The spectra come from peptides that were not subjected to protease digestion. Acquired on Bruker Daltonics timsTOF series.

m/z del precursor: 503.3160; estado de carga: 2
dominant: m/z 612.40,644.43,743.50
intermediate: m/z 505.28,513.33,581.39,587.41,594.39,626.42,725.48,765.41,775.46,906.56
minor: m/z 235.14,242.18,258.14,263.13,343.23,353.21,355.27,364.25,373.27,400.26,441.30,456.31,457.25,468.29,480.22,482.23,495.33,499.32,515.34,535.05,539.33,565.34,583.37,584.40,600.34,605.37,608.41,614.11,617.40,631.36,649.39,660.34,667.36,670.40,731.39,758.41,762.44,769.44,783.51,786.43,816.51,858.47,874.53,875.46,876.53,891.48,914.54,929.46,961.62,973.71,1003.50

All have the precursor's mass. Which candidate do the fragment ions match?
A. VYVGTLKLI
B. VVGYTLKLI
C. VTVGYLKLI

Selected: A, VYVGTLKLI.

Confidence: 99%
Ions assigned: a2 at 235.14, int LK at 242.18, int VGT at 258.14, b2 at 263.13, int TLK at 343.23, y3-H2O at 355.27, y3 at 373.27, int TLKL at 456.31, y5 at 587.41, y6-H2O at 626.42, y6 at 644.43, y7-H2O at 725.48, y7 at 743.50, b8 at 874.53, y8 at 906.56